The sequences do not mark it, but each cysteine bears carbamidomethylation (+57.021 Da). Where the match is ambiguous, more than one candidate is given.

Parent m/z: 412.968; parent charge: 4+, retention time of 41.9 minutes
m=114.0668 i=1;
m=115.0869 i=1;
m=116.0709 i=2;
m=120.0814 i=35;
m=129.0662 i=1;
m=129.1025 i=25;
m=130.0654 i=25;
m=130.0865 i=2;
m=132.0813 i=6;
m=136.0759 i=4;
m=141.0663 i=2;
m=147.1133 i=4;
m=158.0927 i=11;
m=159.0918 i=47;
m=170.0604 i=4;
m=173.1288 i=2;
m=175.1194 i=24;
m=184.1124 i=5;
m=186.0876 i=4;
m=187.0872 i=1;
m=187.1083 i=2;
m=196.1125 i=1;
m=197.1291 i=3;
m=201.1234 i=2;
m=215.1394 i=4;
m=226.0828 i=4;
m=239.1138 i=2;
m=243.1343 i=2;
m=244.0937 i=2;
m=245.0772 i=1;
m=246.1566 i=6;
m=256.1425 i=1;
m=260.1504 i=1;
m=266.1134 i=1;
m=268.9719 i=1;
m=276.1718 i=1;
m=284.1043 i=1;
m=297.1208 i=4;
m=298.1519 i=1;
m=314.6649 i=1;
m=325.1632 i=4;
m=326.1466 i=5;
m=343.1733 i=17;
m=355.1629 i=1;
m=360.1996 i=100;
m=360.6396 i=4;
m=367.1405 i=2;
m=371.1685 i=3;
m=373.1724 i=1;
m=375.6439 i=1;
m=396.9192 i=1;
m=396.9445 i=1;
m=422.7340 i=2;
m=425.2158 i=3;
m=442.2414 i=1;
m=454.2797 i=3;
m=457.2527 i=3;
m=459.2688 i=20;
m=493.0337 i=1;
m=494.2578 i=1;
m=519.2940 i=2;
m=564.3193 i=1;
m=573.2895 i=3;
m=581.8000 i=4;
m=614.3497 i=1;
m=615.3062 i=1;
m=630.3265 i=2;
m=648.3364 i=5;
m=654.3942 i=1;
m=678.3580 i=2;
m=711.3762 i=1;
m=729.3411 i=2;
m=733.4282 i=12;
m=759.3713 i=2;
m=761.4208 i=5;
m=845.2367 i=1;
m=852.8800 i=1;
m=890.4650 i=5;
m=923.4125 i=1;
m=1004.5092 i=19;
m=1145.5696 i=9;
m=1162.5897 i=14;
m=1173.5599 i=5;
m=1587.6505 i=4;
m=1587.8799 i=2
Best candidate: FKKDEIENWVNAR (confidence 0.99)
Modifications: none; Formula: C74H113N21O22; Explained intensity: 64%; Cleavages seen: 10 of 12; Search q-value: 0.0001; Order not fixed by the main ion series: F1-K2, K3-D4
What each peak is:
mz,ion
175.12,y1 +R
246.16,y2 +A
360.20,y3 +N
459.27,y4 +V
276.17,b2 +FK
519.29,b4 +KD
260.15,b4 2+
648.34,b5 +E
761.42,b6 +I
890.47,b7 +E
1004.51,b8 +N
158.09,y1-NH3
343.17,y3-NH3
442.24,y4-NH3
314.66,y5-NH3 2+
630.33,b5-H2O
1173.56,b9-NH3
733.43,a6
186.09,internal-NA
215.14,internal-EI-CO
226.08,internal-EN-H2O
243.13,internal-EI
244.09,internal-EN
245.08,internal-DE
355.16,internal-KDE-H2O
373.17,internal-KDE
120.08,imm F
159.09,imm W

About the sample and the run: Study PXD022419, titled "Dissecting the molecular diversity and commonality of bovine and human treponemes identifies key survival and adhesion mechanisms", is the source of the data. Recorded for this sample: organism: Treponema phagedenis; material: cell pellet. Proteins were cut into peptides with trypsin. Acquisition was done on Q Exactive.